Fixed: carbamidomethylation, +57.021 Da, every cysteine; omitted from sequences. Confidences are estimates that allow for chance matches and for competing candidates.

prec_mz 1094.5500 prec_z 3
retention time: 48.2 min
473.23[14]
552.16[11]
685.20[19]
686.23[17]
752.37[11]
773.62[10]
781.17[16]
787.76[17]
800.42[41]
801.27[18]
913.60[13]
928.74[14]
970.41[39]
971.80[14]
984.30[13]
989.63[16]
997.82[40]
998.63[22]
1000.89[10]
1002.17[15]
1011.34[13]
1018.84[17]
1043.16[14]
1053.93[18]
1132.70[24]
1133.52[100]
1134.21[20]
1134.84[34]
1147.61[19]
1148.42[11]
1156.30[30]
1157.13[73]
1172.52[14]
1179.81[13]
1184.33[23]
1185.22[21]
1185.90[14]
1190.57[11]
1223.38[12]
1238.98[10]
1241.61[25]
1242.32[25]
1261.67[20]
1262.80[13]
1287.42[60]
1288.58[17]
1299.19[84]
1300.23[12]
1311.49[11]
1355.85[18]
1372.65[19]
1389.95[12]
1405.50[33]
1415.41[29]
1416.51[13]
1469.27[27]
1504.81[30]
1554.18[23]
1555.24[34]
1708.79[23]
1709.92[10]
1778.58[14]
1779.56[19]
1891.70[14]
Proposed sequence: GGDRVTSQNQEDQYEALEKYGIDLVQAVR [99%]
Monoisotopic mass: 3280.5960 Da
Error: +9.8 ppm
Share of listed intensity explained: 59%
Cleavages seen: 18 of 28
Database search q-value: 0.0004
Protein's organism: Trichococcus patagoniensis
Order not shown by the fragments: G1-N9, Q10-E11, Y14-E15
Peaks accounted for:
473.23 y4
685.20 y6
752.37 y13²⁺
787.76 y14²⁺
800.42 y7
913.60 y8
970.41 y9
997.82 y17²⁺
1011.34 b18²⁺
1133.52 y10
1147.61 b20-H2O²⁺
1156.30 b20²⁺
1172.52 b11
1184.33 y20²⁺
1241.61 b22²⁺ or y21²⁺
1261.67 y11
1262.80 y11 iso1
1287.42 b12
1288.58 b12 iso1
1299.19 b23²⁺
1355.85 b24²⁺
1372.65 y12-H2O
1405.50 b25²⁺
1415.41 b13
1416.51 b13 iso1
1469.27 b26²⁺
1504.81 b27²⁺
1554.18 b28²⁺
1778.58 b16
1779.56 b16 iso1
1891.70 b17

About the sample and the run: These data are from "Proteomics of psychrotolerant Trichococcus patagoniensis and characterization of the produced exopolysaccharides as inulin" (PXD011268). The material is from Trichococcus patagoniensis. Recorded for this sample: strain: DSM 18806T; material: cells; treatment: growth at 30 °C; extract: French press lysate, in-gel tryptic digest; fraction: gel slice a. Protein digestion was performed with trypsin. The mass spectrometer used was LTQ Orbitrap, with CID as the fragmentation method. Fragments were measured at unit resolution, so match them within 0.5 m/z.